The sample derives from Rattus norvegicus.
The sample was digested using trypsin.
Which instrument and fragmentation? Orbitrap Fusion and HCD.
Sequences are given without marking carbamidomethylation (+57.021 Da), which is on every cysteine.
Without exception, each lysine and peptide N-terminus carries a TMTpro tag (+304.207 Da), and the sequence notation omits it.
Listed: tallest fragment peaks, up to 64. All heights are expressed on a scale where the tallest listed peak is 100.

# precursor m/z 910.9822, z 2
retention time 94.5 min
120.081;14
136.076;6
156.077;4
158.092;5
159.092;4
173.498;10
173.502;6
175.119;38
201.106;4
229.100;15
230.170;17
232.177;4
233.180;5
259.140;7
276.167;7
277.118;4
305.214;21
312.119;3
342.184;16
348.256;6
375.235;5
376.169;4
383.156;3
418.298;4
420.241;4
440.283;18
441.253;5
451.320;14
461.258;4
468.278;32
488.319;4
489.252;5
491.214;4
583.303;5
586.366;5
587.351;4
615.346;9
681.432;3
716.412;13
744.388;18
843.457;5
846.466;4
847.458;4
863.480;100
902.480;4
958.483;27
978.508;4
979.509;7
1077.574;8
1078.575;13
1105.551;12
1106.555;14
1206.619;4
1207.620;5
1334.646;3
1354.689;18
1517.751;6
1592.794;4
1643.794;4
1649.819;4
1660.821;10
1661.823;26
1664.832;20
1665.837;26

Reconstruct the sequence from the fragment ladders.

The precursor ion (m/z 910.9822, charge 2+) has a neutral mass of 1819.950 Da.

The y ladder begins at 19.018 (water plus a proton) and is read from the C-terminus:
y1 175.119: +156.101 = R
y2 276.167: +101.048 = T
y3 375.235: +99.068 = V
y4 488.319: +113.084 = L/I
y6 716.412: +228.093 = tentatively D + L/I, or E + V, or M + P, or N + N, order unknown
y7 863.480: +147.068 = F
y8 978.508: +115.028 = D
y9 1077.574: +99.066 = V
y10 1206.619: +129.045 = E
From the end of the y ladder to the whole peptide (MH+): 614.34 = tentatively F + Y, after taking off the terminal +304.21, order unknown

Beginning at a proton (1.007), read the b ions from the N-terminus:
b1 468.278: +467.271 = Y with the terminal +304.21
b2 615.346: +147.068 = F
b3 744.388: +129.042 = E
b4 843.457: +99.069 = V
b5 958.483: +115.026 = D
b6 1105.551: +147.068 = F

These singly charged ions give only part of the sequence: YFEVDF[228.093]LVTR. Any L could be I.

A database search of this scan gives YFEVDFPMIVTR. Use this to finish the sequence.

The gap of 228.093 is PM, calculated 228.093.
The whole peptide comes to 1819.950 Da, against 1819.950 measured.

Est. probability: 99%
Explained peaks:
y(1) +R 175.119
y(2) +T 276.167
y(3) +V 375.235
y(4) +I 488.319
y(6) +PM 716.412
y(7) +F 863.480
y(8) +D 978.508
y(9) +V 1077.574
y(10) +E 1206.619
b(1) +Y 468.278
b(2) +F 615.346
b(3) +E 744.388
b(4) +V 843.457
b(5) +D 958.483
b(6) +F 1105.551
y(1)-NH3 158.092
y(2)-NH3 259.140
a(1) 440.283
a(2) 587.351
int(PM-CO) 201.106
int(PM) 229.100
int(FE) 277.118
int(PMI) 342.184
int(FPM) 376.169
int(PMIV) 441.253
int(FPMI) 489.252
int(FEVD) 491.214
immonium F 120.081
immonium Y 136.076
intact tag 305.214
b(6) isotope 1106.555
y(10) isotope 1207.620